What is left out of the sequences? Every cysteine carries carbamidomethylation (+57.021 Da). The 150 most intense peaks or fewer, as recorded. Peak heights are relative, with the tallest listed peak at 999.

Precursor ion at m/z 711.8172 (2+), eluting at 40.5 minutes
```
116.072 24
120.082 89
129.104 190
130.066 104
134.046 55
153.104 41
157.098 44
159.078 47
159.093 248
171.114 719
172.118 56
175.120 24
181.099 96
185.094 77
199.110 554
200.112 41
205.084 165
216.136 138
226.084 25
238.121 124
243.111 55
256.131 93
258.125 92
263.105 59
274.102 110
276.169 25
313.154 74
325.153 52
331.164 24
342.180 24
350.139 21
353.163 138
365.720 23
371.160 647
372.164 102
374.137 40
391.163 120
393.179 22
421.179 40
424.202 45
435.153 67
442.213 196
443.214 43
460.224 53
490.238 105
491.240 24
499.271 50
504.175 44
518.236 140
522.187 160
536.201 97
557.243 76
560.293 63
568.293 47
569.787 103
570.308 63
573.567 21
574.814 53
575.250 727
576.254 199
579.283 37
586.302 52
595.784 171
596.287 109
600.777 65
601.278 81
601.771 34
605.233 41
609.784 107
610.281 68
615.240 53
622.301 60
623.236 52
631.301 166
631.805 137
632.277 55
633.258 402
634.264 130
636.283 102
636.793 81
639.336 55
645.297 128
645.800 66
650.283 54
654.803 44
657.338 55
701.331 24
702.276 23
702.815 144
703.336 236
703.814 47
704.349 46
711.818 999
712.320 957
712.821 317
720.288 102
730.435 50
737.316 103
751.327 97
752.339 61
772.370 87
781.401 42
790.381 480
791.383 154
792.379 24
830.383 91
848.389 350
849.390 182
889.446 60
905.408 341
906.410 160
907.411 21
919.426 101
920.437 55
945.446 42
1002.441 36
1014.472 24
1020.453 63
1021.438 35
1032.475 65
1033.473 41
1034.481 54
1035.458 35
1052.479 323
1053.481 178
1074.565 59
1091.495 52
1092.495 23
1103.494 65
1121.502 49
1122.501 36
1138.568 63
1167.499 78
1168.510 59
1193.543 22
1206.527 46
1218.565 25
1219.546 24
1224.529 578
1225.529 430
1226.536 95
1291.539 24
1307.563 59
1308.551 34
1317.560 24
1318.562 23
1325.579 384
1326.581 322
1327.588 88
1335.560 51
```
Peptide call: PTGDFDSKPSWAD
How sure: 99%
Modified residues: none
Chemical formula: C63H87N15O23
Calculated mass: 1421.6099 Da
Error: +7.0 ppm
Explained intensity: 76%
Bonds covered: 12 of 12
Source protein: Eukaryotic translation initiation factor 3 subunit G (EIF3G, O75821)
Precursor neutral mass: 1421.620 Da
Order not fixed by the main ion series: none
Peak assignments: imm. F = 120.082, y1 = 134.046, internal PS-CO = 157.098, internal TG = 159.078, imm. W = 159.093, a2 = 171.114, a2 13C = 172.118, b2-H2O = 181.099, internal PS = 185.094, b2 = 199.110, b2 13C = 200.112, y2 = 205.084, internal SK = 216.136, b3-H2O = 238.121, b3 = 256.131, internal WA = 258.125, internal DF = 263.105, internal DSK-H2O = 313.154, internal DSK = 331.164, internal FDS = 350.139, b4 = 371.160, b4 13C = 372.164, y3 = 391.163, internal TGDF = 421.179, internal GDFD = 435.153, internal PSWA = 442.213, internal PSWA 13C = 443.214, a5 = 490.238, a5 13C = 491.240, internal KPSW = 499.271, b5 = 518.236, y5-H2O = 557.243, y5 = 575.250, y5 13C = 576.254, b11-H2O²⁺ = 600.777, b11-H2O²⁺ 13C = 601.278, b11²⁺ = 609.784, b11²⁺ 13C = 610.281, b6-H2O = 615.240, b6 = 633.258, b6 13C = 634.264, b12-NH3²⁺ = 636.793, b12²⁺ = 645.297, b12²⁺ 13C = 645.800, b7-H2O = 702.276, p-H2O²⁺ = 702.815, p²⁺ = 711.818, p²⁺ 13C = 712.320, p²⁺ 13C2 = 712.821, b7 = 720.288, y7-H2O = 772.370, y7 = 790.381, y7 13C = 791.383, y7 13C2 = 792.379, b8-H2O = 830.383, b8 = 848.389, b8 13C = 849.390, y8 = 905.408, y8 13C = 906.410, y8 13C2 = 907.411, b9 = 945.446, b10-H2O = 1014.472, b10 = 1032.475, b10 13C = 1033.473, y9-H2O = 1034.481, y9-NH3 = 1035.458, y9 = 1052.479, y9 13C = 1053.481, y10 = 1167.499, y10 13C = 1168.510, y11-H2O = 1206.527, b11 = 1218.565, y11 = 1224.529, y11 13C = 1225.529, y11 13C2 = 1226.536, y12-H2O = 1307.563, y12 = 1325.579, y12 13C = 1326.581, y12 13C2 = 1327.588

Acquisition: The biological source of the sample is Homo sapiens. MS/MS fragmentation: HCD.